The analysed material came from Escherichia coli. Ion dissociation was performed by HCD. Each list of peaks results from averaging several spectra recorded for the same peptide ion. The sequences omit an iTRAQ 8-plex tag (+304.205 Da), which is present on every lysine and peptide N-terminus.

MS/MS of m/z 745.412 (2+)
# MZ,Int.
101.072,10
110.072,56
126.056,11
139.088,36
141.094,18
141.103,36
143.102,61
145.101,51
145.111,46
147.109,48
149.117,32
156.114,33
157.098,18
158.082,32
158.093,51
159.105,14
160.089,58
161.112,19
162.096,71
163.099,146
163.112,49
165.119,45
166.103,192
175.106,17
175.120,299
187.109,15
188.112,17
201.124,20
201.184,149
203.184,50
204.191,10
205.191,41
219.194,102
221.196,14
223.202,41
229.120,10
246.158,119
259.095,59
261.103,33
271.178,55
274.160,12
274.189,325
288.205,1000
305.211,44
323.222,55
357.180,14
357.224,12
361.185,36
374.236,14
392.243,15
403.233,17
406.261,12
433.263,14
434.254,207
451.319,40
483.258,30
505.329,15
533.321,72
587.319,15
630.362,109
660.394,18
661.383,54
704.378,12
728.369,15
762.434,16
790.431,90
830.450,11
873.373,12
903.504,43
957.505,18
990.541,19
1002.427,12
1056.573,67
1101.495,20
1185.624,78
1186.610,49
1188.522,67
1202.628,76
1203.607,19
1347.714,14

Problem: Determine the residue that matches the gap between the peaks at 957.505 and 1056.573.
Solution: Observed 99.068, residue mass 99.068, matched to valine (V).

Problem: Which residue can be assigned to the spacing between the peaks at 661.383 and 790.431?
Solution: The interval measures 129.048 and matches glutamate (E), residue mass 129.043.

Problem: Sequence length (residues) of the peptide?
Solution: Residues: 10.

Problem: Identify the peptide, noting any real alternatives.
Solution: EVQEISPN(deam)LR (very strong, 99%)

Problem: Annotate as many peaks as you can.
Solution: 175.120 -> y1+; 288.205 -> y2+; 403.233 -> y3+; 587.319 -> y5+; 957.505 -> y8+; 1056.573 -> y9+; 434.254 -> b1+; 533.321 -> b2+; 661.383 -> b3+; 790.431 -> b4+; 903.504 -> b5+; 990.541 -> b6+; 1202.628 -> b8+; 158.093 -> y1-NH3+; 271.178 -> y2-NH3+; 483.258 -> y4-NH3+; 406.261 -> a1+; 505.329 -> a2+; 762.434 -> a4+; 201.124 -> int(IS); 229.120 -> int(N(deam)L); 357.180 -> int(VQE); 101.072 -> Q immonium; 305.211 -> tag ion

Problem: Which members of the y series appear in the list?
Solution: y1, y2, y3, y5, y8 and y9.